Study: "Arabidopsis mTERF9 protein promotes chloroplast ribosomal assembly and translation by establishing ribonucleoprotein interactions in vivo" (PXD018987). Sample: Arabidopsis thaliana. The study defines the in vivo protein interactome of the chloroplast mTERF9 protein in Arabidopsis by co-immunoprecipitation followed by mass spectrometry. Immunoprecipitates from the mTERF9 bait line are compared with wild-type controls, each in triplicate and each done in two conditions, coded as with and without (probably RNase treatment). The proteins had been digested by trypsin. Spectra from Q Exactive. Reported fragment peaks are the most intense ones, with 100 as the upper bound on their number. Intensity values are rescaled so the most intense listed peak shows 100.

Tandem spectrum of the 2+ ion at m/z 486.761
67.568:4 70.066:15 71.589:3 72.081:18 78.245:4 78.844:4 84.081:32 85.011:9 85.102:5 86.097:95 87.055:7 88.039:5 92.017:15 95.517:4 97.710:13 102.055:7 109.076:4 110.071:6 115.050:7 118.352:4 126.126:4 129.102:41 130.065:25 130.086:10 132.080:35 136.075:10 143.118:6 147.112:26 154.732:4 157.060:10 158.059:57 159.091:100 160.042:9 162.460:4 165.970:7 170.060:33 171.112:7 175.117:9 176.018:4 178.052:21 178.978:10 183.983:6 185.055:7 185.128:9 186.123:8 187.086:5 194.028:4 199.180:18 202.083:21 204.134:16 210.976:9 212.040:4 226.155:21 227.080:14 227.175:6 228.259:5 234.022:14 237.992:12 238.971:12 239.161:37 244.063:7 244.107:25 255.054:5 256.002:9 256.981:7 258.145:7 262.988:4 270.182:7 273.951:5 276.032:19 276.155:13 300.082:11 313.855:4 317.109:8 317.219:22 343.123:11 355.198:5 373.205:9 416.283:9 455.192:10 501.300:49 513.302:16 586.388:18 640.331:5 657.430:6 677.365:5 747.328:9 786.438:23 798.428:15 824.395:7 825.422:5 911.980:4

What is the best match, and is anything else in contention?
1. WGLDPKEK, highly likely

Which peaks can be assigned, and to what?
147.112 = y_1; 276.155 = y_2; 501.300 = y_4; 786.438 = y_7; 244.107 = b_2; 129.102 = y_1-H2O; 130.086 = y_1-NH3; 258.145 = y_2-H2O; 355.198 = int. PKE; 70.066 = imm P; 84.081 = imm K-NH3; 86.097 = imm L/I; 88.039 = imm D; 102.055 = imm E; 159.091 = imm W

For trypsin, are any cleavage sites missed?
1 in total, after K6.

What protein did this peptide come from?
Large ribosomal subunit protein uL4c (RPL4, O50061), residues 199 to 206; number of other genes with the same peptide: 2.

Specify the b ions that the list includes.
b2.

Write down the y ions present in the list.
y1, y2, y4 and y7.